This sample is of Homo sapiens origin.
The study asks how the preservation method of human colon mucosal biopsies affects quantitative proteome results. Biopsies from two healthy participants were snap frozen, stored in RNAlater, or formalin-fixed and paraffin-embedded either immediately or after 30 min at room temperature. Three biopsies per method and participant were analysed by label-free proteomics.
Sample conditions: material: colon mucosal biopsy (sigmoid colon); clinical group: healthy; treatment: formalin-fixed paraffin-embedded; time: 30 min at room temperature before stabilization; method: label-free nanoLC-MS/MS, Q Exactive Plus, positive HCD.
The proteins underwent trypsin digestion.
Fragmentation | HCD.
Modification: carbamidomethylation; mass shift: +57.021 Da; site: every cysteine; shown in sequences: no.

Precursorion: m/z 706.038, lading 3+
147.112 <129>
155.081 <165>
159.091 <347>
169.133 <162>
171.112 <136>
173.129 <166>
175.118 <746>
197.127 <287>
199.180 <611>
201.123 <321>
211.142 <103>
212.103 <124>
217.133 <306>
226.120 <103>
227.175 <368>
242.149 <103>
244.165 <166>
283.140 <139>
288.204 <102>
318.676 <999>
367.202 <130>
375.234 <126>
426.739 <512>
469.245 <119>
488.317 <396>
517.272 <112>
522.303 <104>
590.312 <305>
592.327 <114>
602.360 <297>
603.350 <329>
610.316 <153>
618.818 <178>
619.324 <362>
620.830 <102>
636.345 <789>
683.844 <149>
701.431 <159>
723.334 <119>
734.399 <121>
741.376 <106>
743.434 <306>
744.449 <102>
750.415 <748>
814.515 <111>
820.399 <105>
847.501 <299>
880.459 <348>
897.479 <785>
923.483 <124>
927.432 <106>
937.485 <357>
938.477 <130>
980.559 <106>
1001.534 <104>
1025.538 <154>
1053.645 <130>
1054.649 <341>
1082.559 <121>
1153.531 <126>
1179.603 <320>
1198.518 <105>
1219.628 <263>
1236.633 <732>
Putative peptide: (ac)-KITHNPFGPGQFFDLSIR
Match confidence: confident, 99%
Modifications: acetylation on the N-terminus; Chemical formula: C99H146N26O26; Share of listed intensity explained: 60%; Bonds covered: 15 of 17; From protein: Galectin-4 (LGALS4, P56470); Order taken from the database: I2-H4
Peak identities:
mz,ion
318.676,b5(2+)
636.345,b5
897.479,y7
750.415,y6
175.118,y1
1236.633,y11
488.317,y4
619.324,b5-17
937.485,b8
880.459,b7
603.350,y5
201.123,int(LS)
1179.603,y10
590.312,y10(2+)
1219.628,b11
618.818,y11(2+)
173.129,int(LS-28)
155.081,int(GP)
1025.538,y8
610.316,b11(2+)
683.844,b12(2+)
283.140,int(PGQ)
171.112,b1
367.202,b6(2+)
375.234,y3
212.103,int(NP)
1082.559,y9
469.245,b8(2+)
522.303,b4
288.204,y2